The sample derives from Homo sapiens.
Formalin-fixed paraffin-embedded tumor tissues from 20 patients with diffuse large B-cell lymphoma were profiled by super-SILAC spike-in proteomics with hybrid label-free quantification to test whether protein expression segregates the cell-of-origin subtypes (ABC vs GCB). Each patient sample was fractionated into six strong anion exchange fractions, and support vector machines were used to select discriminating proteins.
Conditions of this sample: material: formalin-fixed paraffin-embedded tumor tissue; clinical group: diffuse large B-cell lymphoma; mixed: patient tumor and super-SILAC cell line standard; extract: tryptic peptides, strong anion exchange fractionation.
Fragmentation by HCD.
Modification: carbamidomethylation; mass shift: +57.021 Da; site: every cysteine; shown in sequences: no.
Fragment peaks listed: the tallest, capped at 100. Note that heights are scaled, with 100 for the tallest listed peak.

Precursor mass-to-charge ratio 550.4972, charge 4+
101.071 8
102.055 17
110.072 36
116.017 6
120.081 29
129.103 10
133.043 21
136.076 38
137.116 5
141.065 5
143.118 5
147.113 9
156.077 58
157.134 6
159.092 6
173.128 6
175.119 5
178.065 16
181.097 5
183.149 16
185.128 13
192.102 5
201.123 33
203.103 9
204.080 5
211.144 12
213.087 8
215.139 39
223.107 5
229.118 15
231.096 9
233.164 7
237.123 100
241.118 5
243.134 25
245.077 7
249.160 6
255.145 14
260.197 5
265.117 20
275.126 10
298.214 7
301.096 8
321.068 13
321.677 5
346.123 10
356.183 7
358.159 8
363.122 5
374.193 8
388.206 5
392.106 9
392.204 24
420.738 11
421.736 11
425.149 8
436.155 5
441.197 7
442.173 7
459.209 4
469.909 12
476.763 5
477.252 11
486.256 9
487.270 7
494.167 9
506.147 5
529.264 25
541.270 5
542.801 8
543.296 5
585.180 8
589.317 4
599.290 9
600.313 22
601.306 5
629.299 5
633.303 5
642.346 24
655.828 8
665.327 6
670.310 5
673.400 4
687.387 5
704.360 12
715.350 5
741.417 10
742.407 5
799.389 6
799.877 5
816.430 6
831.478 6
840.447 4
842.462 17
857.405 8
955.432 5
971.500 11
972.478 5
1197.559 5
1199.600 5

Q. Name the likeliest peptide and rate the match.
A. TYCCANTEDLETVIHHVH
Match confidence: very strong, 99%

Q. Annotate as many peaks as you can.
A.
m/z 156.077: y1
m/z 255.145: y2
m/z 392.204: y3
m/z 529.264: y4
m/z 642.346: y5
m/z 321.677: y5^2+
m/z 741.417: y6
m/z 842.462: y7
m/z 421.736: y7^2+
m/z 971.500: y8
m/z 486.256: y8^2+
m/z 542.801: y9^2+
m/z 600.313: y10^2+
m/z 715.350: y12^2+
m/z 265.117: b2
m/z 425.149: b3
m/z 585.180: b4
m/z 374.193: y3-H2O
m/z 477.252: y8-H2O^2+
m/z 655.828: y11-H2O^2+
m/z 799.389: y14-NH3^2+
m/z 237.123: a2
m/z 173.128: int TV-CO
m/z 201.123: int TV
m/z 203.103: int TE-CO
m/z 213.087: int TE-H2O
m/z 215.139: int LE-CO
m/z 229.118: int DL
m/z 231.096: int TE
m/z 243.134: int LE
m/z 245.077: int ED
m/z 275.126: int HH
m/z 321.068: int CC
m/z 346.123: int TED
m/z 358.159: int EDL
m/z 388.206: int IHH
m/z 392.106: int CCA
m/z 459.209: int TEDL
m/z 506.147: int CCAN
m/z 102.055: Imm-E
m/z 110.072: Imm-H
m/z 133.043: Imm-C(cam)
m/z 136.076: Imm-Y

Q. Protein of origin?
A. Phospholipase ABHD3 (ABHD3, Q8WU67), residues 189 to 206.

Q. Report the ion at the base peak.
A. That's a2 at m/z 237.123, in other words the first 2 residues (TY), charge 1+, minus CO.

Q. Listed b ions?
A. b2, b3 and b4.